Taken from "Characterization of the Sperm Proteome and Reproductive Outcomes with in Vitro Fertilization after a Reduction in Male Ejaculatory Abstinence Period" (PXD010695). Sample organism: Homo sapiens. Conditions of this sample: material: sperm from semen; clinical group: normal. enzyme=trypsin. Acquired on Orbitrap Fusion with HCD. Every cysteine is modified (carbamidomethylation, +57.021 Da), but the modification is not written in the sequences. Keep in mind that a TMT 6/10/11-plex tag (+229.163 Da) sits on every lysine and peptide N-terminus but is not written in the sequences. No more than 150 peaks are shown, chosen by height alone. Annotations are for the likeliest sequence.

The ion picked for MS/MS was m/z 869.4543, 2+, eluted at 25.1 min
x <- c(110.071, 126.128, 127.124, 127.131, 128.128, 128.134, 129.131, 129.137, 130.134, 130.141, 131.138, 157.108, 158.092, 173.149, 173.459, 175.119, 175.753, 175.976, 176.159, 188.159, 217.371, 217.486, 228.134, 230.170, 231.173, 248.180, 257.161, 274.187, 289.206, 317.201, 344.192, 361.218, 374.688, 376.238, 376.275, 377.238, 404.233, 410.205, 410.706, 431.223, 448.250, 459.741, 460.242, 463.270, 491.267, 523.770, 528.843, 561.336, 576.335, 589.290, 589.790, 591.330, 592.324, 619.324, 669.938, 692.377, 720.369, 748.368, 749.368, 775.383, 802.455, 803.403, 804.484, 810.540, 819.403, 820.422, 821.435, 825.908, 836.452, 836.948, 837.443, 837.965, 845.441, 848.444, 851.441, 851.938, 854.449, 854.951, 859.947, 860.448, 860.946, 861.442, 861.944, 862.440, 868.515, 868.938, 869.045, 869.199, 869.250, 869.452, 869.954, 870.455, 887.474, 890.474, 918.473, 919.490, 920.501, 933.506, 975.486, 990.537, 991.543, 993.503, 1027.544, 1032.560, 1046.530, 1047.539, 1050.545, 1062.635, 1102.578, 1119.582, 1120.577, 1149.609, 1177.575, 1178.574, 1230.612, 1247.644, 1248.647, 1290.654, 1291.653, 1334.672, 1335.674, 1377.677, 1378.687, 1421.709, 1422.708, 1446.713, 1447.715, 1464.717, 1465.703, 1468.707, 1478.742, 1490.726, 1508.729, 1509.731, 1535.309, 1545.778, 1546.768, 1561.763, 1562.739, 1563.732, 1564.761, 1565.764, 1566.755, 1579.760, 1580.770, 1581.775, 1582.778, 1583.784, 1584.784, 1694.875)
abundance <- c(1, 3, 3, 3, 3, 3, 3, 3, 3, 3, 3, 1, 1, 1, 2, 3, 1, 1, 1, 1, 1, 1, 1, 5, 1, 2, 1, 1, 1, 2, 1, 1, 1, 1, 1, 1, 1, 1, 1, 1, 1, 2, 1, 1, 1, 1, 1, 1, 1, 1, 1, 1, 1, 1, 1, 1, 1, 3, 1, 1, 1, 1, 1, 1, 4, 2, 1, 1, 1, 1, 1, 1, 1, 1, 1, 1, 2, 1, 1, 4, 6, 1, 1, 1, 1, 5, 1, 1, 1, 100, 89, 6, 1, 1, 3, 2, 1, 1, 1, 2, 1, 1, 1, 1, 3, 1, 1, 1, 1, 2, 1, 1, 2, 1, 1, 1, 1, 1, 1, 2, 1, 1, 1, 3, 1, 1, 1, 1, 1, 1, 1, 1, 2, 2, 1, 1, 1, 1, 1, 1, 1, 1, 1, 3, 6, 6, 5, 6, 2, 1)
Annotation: 175.119 = y1 +R; 274.187 = y2 +V; 361.218 = y3 +S; 448.250 = y4 +S; 561.336 = y5 +L; 692.377 = y6 +M; 919.490 = y8 +VQ; 990.537 = y9 +A; 1119.582 = y10 +E; 1247.644 = y11 +Q; 1334.672 = y12 +S; 1421.709 = y13 +S; 317.201 = b1 +S; 404.233 = b2 +S; 491.267 = b3 +S; 619.324 = b4 +Q; 748.368 = b5 +E; 819.403 = b6 +A; 918.473 = b7 +V; 1046.530 = b8 +Q; 1177.575 = b9 +M; 1290.654 = b10 +L; 1377.677 = b11 +S; 1464.717 = b12 +S; 157.108 = y1-H2O; 158.092 = y1-NH3; 257.161 = y2-NH3; 344.192 = y3-NH3; 431.223 = y4-NH3; 803.403 = y7-NH3; 1230.612 = y11-NH3; 1446.713 = b12-H2O; 1545.778 = b13-H2O; 289.206 = a1; 376.238 = a2; 463.270 = a3; 591.330 = a4; 720.369 = a5; 890.474 = a7; 860.448 = parent-H2O 2+; 860.946 = parent-NH3 2+; 869.452 = parent 2+; 228.134 = int VQ; 230.170 = tag ion; 126.128 = tag reporter; 127.124 = tag reporter; 127.131 = tag reporter; 128.128 = tag reporter; 128.134 = tag reporter; 129.131 = tag reporter; 129.137 = tag reporter; 130.134 = tag reporter; 130.141 = tag reporter; 131.138 = tag reporter; 231.173 = tag ion M+1; 377.238 = a2 M+1; 749.368 = b5 M+1; 861.442 = parent-NH3 2+ M+1; 861.944 = parent-NH3 2+ M+2; 862.440 = parent-NH3 2+ M+3; 869.954 = parent 2+ M+1; 870.455 = parent 2+ M+2; 920.501 = y8 M+1; 991.543 = y9 M+1; 1047.539 = b8 M+1; 1120.577 = y10 M+1; 1178.574 = b9 M+1; 1248.647 = y11 M+1; 1291.653 = b10 M+1; 1335.674 = y12 M+1; 1378.687 = b11 M+1; 1422.708 = y13 M+1; 1447.715 = b12-H2O M+1
Top hit: SSSQEAVQMLSSVR
Certainty: firm
PTMs: only the fixed ones
Theoretical neutral mass: 1736.8930 Da
Explained intensity: 80%
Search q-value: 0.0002
From protein: Tetratricopeptide repeat protein 27 (TTC27, Q6P3X3)
Organism: Homo sapiens
Order taken from the database: none